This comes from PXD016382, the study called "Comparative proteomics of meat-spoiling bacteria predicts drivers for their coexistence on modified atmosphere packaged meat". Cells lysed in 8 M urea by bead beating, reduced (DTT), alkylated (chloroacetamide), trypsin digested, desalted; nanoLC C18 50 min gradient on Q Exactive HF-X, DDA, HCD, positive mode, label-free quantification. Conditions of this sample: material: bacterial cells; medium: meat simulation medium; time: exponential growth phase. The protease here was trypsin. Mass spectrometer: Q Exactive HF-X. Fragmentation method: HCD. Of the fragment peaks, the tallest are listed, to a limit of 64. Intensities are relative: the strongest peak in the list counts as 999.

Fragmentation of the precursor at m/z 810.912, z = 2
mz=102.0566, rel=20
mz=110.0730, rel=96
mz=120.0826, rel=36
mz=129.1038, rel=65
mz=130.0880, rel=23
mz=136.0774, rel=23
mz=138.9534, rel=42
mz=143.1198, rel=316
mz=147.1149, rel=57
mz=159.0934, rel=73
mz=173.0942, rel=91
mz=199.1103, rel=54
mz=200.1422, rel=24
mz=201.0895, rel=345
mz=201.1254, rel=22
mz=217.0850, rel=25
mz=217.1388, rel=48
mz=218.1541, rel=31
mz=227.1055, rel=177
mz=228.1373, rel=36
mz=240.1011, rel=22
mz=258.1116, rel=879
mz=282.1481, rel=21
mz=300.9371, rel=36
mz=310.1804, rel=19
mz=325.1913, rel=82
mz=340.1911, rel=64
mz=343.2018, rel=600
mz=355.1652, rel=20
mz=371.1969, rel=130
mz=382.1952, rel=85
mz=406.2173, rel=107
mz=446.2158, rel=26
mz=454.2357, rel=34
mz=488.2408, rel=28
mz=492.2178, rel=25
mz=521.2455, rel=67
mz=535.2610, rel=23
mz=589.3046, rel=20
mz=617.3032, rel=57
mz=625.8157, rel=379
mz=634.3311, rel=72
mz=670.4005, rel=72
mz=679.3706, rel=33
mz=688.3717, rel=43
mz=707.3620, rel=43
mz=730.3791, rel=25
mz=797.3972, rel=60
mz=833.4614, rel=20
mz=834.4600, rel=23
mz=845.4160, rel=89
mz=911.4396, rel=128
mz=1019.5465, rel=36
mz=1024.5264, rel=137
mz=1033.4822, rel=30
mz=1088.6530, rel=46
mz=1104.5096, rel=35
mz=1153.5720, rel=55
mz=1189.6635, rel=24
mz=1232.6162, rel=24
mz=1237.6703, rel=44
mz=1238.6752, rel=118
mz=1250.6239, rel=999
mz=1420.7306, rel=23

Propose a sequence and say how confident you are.
AEGIPEINYLDGMAK
Est. probability: 99%

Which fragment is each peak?
102.06 imm. E, 129.10 y1-H2O, 130.09 y1-NH3, 136.08 imm. Y, 147.11 y1, 173.09 a2, 199.11 int PE-CO, 200.14 y2-H2O, 201.09 b2, 201.13 y2-NH3, 218.15 y2, 227.11 int PE, 228.14 int IN, 240.10 b3-H2O, 258.11 b3, 340.19 int IPE, 343.20 a4, 371.20 b4, 406.22 y4, 454.24 int PEIN, 521.25 y5, 617.30 y6-NH3, 625.82 y11^2+, 634.33 y6, 797.40 y7, 911.44 y8, 1024.53 y9, 1153.57 y10, 1232.62 y11-H2O, 1250.62 y11, 1420.73 y13

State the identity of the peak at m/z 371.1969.
The annotation at m/z 371.1969 is b4, which stands for the first 4 residues (AEGI), charge 1+.

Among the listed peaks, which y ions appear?
y1, y2, y4, y5, y6, y7, y8, y9, y10, y11 and y13.

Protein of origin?
Methionine--tRNA ligase (metG, A0AB35FXN5, Leuconostoc gelidum), residues 96 to 110 (not unique: other genes encoding it, 1).

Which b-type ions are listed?
b2, b3 and b4.